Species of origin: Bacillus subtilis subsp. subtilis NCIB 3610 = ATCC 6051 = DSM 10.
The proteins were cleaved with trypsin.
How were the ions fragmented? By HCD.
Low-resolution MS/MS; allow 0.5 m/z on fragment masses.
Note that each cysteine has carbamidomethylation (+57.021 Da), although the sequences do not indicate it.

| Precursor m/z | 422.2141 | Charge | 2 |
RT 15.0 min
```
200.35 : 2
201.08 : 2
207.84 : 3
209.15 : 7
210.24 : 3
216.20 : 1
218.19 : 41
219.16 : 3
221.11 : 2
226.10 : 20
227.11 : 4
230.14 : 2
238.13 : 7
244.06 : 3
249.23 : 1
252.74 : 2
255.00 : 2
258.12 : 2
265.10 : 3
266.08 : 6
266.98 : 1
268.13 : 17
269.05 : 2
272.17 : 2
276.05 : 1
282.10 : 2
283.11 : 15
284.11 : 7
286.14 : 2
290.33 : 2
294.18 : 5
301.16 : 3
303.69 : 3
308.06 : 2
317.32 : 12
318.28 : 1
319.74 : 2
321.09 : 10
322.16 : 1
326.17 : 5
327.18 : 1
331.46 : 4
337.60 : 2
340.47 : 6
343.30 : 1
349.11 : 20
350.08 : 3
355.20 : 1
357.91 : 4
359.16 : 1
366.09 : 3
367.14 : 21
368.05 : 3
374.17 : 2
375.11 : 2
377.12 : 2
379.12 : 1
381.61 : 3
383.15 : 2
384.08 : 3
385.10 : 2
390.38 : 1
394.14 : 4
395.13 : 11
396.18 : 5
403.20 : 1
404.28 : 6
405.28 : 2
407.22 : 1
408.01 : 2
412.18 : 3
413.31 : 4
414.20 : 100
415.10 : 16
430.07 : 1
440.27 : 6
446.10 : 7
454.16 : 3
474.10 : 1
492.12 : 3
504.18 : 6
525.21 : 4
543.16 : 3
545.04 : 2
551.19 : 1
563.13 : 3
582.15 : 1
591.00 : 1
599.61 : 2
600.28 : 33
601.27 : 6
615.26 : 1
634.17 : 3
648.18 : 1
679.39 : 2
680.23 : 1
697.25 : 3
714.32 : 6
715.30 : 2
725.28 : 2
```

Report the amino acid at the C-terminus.
Lysine, K.

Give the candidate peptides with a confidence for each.
ENGEPVAK, probability 0.99

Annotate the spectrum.
y2 218.19; b2-H2O 226.10; b2 244.06; b3-H2O 283.11; b3 301.16; y3 317.32; b4-H2O 412.18; y4 414.20; y4 isotope 415.10; y6 600.28; y6 isotope 601.27; b7 697.25; y7 714.32; y7 isotope 715.30

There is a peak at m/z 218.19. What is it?
The annotation at m/z 218.19 is y2, which stands for the last 2 residues (AK), charge 1+.

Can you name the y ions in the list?
y2, y3, y4, y6 and y7.

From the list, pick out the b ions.
b2, b3 and b7.

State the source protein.
2,3-bisphosphoglycerate-independent phosphoglycerate mutase (gpmI, P39773), residues 241 to 248.